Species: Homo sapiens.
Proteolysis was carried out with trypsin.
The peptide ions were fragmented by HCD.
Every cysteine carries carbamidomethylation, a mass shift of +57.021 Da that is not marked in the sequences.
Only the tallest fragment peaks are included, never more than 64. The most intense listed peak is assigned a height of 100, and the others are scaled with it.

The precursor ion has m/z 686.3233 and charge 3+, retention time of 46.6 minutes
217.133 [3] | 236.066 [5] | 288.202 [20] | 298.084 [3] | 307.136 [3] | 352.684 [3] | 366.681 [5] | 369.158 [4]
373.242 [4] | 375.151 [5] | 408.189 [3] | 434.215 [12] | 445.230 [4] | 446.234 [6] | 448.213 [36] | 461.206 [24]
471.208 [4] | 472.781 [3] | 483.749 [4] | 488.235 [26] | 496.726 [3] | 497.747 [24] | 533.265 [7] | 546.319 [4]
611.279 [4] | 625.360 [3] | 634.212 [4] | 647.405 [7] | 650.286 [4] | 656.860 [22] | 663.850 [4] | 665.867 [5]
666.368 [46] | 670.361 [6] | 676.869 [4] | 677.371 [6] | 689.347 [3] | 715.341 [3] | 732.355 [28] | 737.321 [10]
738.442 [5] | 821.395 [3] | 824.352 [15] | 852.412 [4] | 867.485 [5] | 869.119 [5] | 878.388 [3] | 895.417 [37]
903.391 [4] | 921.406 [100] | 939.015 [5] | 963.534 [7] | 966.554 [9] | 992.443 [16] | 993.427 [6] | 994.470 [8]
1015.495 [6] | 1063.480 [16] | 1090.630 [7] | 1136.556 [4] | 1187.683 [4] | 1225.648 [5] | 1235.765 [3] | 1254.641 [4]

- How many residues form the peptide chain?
  Length: 18 residues.

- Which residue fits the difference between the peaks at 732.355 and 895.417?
  The difference is 163.062, which corresponds to tyrosine (Y), residue mass 163.063.

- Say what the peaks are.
  288.202 = y2, 650.286 = y5, 737.321 = y6, 824.352 = y7, 921.406 = y8, 461.206 = y8(2+), 992.443 = y9, 496.726 = y9(2+), 1063.480 = y10, 375.151 = b3, 488.235 = b4, 732.355 = b6, 366.681 = b6(2+), 895.417 = b7, 448.213 = b7(2+), 497.747 = b8(2+), 533.265 = b9(2+), 1136.556 = b10, 903.391 = y8-18, 408.189 = internal PFY, 634.212 = internal PSSSCD

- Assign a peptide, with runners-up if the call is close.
  [+43.0058]-HHGIPFYVAAPSSSCDLR, very high, 99%

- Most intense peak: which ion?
  The peak at m/z 921.406 is assigned to y8, which represents the last 8 residues (PSSSCDLR), charge 1+.